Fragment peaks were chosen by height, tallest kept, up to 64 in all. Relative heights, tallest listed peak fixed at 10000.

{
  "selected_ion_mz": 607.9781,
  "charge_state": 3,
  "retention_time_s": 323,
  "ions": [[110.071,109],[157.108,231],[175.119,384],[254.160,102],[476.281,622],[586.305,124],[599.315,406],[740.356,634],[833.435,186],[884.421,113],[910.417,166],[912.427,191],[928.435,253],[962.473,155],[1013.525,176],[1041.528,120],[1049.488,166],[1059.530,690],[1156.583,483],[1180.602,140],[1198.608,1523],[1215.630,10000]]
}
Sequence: RNEQNGAAAHVIAEDVK
ID confidence: toss-up, 60%
Close rivals: n/a
Measured neutral mass: 1820.912 Da
Assigned peaks: imm(H) (110.071); b9+ (912.427); b10+ (1049.488)

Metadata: Protease: trypsin. The experiment used Orbitrap Fusion Lumos as its mass spectrometer.